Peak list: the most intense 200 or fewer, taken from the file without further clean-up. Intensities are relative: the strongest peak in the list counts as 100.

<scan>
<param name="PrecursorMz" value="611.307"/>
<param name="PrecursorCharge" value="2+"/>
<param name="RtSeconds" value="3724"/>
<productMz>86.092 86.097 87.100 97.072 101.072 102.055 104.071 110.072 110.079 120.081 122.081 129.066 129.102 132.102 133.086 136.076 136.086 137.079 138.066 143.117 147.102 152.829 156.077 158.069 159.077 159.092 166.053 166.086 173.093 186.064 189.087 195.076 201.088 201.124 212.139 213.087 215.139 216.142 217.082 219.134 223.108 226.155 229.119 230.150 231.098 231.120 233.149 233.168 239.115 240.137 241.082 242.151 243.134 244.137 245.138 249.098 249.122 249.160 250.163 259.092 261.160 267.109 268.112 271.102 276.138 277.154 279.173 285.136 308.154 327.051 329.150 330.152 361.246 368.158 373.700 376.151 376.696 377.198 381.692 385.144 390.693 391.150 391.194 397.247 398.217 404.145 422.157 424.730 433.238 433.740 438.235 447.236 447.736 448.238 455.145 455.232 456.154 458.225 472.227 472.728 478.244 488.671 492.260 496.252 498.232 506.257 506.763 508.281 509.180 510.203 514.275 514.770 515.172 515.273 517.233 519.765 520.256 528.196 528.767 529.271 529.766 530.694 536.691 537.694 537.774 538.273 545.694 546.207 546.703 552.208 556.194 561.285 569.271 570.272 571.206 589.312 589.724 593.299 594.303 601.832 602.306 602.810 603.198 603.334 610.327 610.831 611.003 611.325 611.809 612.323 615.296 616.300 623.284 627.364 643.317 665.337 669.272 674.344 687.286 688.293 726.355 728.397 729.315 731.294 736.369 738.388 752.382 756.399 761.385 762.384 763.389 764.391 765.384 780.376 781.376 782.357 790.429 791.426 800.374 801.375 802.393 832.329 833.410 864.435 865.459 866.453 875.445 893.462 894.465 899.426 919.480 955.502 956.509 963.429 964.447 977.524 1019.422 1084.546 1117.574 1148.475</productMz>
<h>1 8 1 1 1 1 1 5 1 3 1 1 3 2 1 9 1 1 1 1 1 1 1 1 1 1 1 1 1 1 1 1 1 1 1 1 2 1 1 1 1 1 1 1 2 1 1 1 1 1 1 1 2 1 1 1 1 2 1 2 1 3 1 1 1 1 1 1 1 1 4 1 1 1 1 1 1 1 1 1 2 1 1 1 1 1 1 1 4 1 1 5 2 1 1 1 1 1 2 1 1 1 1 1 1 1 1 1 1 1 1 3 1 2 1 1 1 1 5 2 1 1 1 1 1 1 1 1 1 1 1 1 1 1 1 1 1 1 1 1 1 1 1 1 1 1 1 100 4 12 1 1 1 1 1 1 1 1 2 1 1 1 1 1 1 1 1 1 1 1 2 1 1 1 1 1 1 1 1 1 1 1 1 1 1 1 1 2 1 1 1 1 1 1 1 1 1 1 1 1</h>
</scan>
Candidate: HETKHFIYF (0.99)
Calculated monoisotopic mass: 1220.5978 Da
Share of listed intensity explained: 28%
Cleavages seen: 7 of 8
Measured neutral mass: 1220.599 Da
Order taken from the database: H5-F6
Marked peaks:
86.097: immonium L/I
87.100: immonium L/I 13C
102.055: immonium E
110.072: immonium H
120.081: immonium F
136.076: immonium Y
137.079: immonium Y 13C
166.086: y_1
212.139: int. TK-18
213.087: int. ET-18
230.150: int. TK
231.098: int. ET
239.115: a_2
249.098: b_2-18
249.160: int. IY-28
250.163: int. IY-28 13C
261.160: int. FI
267.109: b_2
268.112: b_2 13C
277.154: int. IY
285.136: int. HF
308.154: b_5-18(2+)
329.150: y_2
330.152: y_2 13C
368.158: b_3
381.692: b_6-18(2+)
390.693: b_6(2+)
391.194: b_6(2+) 13C
398.217: int. HFI
447.236: b_7(2+)
447.736: b_7(2+) 13C
448.238: b_7(2+) 13C2
478.244: b_4-18
496.252: b_4
514.275: int. TKHF
519.765: b_8-18(2+)
520.256: b_8-17(2+)
528.767: b_8(2+)
529.271: b_8(2+) 13C
561.285: int. HFIY
602.306: parent-18(2+)
602.810: parent-18(2+) 13C
615.296: b_5-18
616.300: b_5-18 13C
726.355: y_5
752.382: a_6
780.376: b_6
781.376: b_6 13C
875.445: b_7-18
893.462: b_7
894.465: b_7 13C
955.502: y_7
956.509: y_7 13C
1084.546: y_8

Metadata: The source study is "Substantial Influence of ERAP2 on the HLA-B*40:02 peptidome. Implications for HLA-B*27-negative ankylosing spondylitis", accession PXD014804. Source species: Homo sapiens. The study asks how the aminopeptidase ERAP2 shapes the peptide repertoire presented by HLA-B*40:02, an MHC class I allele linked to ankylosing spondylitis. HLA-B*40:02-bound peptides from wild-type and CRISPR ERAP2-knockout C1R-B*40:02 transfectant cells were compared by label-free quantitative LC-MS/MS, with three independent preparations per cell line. The sample: strain: HMy2.C1R transfected with HLA-B*40:02; material: B lymphoblastoid cells; extract: HLA class I-bound peptides (W6/32 immunoaffinity, acid elution). Digestion enzyme: none used. Setup: Q Exactive, HCD.